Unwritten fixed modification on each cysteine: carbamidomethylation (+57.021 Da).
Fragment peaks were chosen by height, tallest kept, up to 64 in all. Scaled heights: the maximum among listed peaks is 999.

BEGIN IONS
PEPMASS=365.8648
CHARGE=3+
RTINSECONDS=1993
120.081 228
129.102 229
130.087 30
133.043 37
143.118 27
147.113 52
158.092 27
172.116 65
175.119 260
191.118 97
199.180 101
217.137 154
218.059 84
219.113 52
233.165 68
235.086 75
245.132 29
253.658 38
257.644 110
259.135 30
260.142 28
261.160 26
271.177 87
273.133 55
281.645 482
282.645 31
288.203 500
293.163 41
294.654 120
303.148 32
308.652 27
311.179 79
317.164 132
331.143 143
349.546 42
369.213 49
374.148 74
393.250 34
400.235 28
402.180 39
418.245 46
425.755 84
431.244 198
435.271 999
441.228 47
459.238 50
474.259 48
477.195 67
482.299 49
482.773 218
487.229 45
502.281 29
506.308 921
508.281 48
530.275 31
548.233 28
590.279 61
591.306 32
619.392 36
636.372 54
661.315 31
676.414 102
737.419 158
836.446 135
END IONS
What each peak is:
435.271,y3
506.308,y4
288.203,y2
175.119,y1
120.081,F immonium
482.773,y8(2+)
331.143,CGL internal
836.446,y7
676.414,y6
191.118,AF-CO internal
271.177,y2-NH3
218.059,CG internal
233.165,FI-CO internal
477.195,b4
590.279,b5
219.113,AF internal
459.238,KCGL internal
474.259,y8-NH3(2+)
418.245,y3-NH3
402.180,CGLA internal
253.658,y4(2+)
133.043,C(cam) immonium
619.392,y5
661.315,b6
260.142,b2
158.092,y1-NH3
261.160,FI internal
Assignment: MKCGLAFIR (near certain)
PTMs: only the fixed ones
Theoretical neutral mass: 1094.5729 Da
Backbone bonds with an ion: 8 of 8
Neutral mass: 1094.573 Da

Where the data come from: Sample conditions: run type: standard. MS2 fragmentation method: HCD. Origin: chemical peptide synthesis.